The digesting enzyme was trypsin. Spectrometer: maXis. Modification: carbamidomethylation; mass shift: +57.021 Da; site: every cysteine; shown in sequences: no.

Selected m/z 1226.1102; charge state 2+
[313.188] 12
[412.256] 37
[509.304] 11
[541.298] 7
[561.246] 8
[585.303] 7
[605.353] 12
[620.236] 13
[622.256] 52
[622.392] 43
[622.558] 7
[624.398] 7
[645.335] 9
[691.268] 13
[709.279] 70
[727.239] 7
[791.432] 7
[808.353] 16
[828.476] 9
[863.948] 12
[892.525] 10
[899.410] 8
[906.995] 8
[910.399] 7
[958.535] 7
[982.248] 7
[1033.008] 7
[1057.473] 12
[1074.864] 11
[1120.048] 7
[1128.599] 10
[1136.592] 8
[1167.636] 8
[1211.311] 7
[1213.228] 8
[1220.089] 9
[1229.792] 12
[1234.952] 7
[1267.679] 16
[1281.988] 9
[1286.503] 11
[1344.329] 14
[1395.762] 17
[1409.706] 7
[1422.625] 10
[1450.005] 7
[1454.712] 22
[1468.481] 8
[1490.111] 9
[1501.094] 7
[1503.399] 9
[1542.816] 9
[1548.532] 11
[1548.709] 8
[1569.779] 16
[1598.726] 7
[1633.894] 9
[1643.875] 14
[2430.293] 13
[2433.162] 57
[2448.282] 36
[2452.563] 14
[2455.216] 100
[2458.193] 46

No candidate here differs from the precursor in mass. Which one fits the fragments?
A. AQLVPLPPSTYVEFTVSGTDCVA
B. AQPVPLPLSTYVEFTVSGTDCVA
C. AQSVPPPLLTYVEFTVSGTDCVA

Result: A, AQLVPLPPSTYVEFTVSGTDCVA.

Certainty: 0.99
Interpreted peaks: y7 at 709.279, y6 at 622.256, b6 at 622.392, b4 at 412.256, b13 at 1395.762, y8 at 808.353, b15 at 1643.875, y7-18 at 691.268, b3 at 313.188, b5 at 509.304, b14 at 1542.816, y14 at 1548.709, b11 at 1167.636